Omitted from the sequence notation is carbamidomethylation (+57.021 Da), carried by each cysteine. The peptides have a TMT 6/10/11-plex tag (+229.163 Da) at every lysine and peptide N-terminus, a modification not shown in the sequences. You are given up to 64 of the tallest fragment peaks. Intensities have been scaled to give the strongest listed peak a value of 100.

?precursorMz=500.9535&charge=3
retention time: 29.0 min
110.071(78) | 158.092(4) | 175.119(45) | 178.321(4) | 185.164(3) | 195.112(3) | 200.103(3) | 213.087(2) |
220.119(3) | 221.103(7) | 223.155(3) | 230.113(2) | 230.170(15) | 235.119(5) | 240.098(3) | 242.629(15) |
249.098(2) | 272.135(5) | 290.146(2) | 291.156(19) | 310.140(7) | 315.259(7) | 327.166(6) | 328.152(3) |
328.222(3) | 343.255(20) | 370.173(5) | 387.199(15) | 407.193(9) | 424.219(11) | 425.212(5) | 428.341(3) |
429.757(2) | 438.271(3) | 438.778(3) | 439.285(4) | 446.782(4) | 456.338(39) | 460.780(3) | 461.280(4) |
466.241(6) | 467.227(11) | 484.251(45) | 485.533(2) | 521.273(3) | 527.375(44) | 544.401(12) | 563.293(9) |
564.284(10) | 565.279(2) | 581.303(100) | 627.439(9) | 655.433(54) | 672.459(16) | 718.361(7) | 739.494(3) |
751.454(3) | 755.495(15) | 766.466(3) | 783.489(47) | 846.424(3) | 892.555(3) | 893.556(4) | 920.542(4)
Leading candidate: LLAQQHPPPDR
Conf.: high
Chemical formula: C64[13C]4H110N19[15N]O18 | Theoretical neutral mass: 1499.8412 Da | Matched intensity: 83% | Taxon: Homo sapiens
Assignments: 110.07 immonium H, 158.09 y(1)-NH3, 175.12 y(1), 195.11 int PP, 200.10 int AQ, 213.09 int PD, 230.17 cleaved tag, 235.12 int HP, 242.63 y(4)^2, 272.14 y(2)-H2O, 290.15 y(2), 291.16 y(5)^2, 310.14 int PPD, 315.26 a(1), 343.26 b(1), 370.17 y(3)-NH3, 387.20 y(3), 407.19 int PPPD, 428.34 a(2), 456.34 b(2), 460.78 b(6)^2, 461.28 b(6)^2 M+1, 466.24 y(4)-H2O, 467.23 y(4)-NH3, 484.25 y(4), 527.38 b(3), 563.29 y(5)-H2O, 581.30 y(5), 627.44 a(4), 655.43 b(4), 718.36 y(6), 755.50 a(5), 766.47 b(5)-NH3, 783.49 b(5), 846.42 y(7)

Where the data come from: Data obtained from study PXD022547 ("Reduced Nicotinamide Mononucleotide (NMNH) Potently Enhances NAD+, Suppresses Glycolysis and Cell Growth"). The sample under study is from Homo sapiens. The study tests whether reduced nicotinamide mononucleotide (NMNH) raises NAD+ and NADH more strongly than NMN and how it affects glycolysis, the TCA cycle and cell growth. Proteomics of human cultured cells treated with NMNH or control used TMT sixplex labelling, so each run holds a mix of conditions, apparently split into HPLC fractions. Sample details: material: cultured cells. Protease for the digest: trypsin. MS2 spectra: HCD, acquired on Orbitrap Fusion Lumos.